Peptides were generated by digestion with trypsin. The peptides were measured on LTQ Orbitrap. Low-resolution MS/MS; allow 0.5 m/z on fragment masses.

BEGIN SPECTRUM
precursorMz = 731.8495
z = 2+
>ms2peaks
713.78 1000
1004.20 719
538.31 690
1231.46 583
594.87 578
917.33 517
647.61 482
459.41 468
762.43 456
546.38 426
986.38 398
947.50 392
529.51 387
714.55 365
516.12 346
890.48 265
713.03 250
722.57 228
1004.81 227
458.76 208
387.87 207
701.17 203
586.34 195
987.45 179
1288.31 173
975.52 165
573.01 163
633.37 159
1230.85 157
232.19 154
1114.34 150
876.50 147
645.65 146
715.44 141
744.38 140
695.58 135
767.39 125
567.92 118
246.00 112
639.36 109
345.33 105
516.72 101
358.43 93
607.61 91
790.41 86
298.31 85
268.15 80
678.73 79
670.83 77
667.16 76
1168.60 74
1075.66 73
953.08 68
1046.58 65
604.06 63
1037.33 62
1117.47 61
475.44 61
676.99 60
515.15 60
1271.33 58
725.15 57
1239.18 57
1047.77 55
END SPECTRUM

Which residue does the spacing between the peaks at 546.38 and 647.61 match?
A gap of 101.23 fits threonine (T), residue mass 101.05.

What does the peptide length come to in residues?
Peptide length = 14 residues.

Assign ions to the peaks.
232.19 [y2 +GR]; 345.33 [y3 +L]; 546.38 [y5 +SN]; 647.61 [y6 +T]; 762.43 [y7 +D]; 890.48 [y8 +Q]; 947.50 [y9 +G]; 1075.66 [y11 +AG]; 538.31 [y11++]; 594.87 [y12++ +L]; 516.12 [b5]; 573.01 [b6 +G]; 701.17 [b7 +Q]; 917.33 [b9 +DT]; 1231.46 [b12 +SNL]; 744.38 [y7-H2O]; 986.38 [b10-H2O]; 459.41 [y4 or b4]; 1004.20 [y10 or b10]; 987.45 [b10-H2O 13C]

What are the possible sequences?
(pyro)-QYLAGGQDTSNLGR
Confidence: 99%

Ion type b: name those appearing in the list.
b5, b6, b7, b9 and b12.

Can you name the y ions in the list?
y2, y3, y5, y6, y7, y8, y9, y11 and y12.

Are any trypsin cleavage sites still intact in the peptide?
Zero missed sites.